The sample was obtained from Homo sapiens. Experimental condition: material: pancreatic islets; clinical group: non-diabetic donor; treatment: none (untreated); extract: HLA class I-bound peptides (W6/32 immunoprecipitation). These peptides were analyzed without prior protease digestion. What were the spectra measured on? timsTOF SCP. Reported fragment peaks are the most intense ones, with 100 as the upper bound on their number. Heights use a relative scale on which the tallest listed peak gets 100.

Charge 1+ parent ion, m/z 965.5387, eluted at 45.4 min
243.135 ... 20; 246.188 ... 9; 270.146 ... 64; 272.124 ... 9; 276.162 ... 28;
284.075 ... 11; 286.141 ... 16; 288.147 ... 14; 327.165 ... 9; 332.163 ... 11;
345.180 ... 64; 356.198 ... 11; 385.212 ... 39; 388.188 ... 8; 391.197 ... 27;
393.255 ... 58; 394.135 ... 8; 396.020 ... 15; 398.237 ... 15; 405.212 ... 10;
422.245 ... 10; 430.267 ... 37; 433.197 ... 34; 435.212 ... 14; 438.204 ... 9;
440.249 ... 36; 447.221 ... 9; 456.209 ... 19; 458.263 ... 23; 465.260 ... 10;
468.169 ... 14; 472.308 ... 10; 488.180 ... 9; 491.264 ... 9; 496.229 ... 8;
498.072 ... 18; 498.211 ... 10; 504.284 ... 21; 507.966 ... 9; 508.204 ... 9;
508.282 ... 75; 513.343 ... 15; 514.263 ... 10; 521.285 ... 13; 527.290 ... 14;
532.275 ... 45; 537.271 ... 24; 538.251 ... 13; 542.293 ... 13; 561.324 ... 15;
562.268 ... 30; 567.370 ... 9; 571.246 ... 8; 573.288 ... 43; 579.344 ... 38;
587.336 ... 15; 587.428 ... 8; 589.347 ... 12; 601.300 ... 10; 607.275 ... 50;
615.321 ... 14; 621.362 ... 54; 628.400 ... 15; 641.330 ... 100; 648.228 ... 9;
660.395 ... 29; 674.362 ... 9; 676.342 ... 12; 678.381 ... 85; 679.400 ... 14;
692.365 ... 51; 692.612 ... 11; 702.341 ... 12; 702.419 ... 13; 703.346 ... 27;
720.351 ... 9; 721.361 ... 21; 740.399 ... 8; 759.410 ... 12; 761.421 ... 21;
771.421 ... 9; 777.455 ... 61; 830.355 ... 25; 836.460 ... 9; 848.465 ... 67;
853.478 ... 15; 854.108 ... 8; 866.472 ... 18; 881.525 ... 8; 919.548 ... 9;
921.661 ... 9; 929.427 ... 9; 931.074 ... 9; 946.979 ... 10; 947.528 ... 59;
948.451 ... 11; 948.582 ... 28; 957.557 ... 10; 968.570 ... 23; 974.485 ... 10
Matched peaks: 246.188 -> y2 | 393.255 -> y3 | 508.282 -> y4 | 621.362 -> y5 | 678.381 -> y6 | 777.455 -> y7 | 288.147 -> b3 | 345.180 -> b4 | 458.263 -> b5 | 573.288 -> b6 | 720.351 -> b7 | 848.465 -> b8 | 491.264 -> y4-17 | 660.395 -> y6-18 | 327.165 -> b4-18 | 440.249 -> b5-18 | 702.341 -> b7-18 | 430.267 -> a5 | 692.365 -> a7 | 947.528 -> precursor-18 | 286.141 -> internal GID | 385.212 -> internal VGID | 391.197 -> internal DFK | 504.284 -> internal IDFK
Proposed peptide: STVGIDFKV [99%]
PTMs: none
Molecular formula: C44H72N10O14
Calculated monoisotopic mass: 964.5229 Da
Intensity explained: 42%
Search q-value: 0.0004
Observed mass: 964.531 Da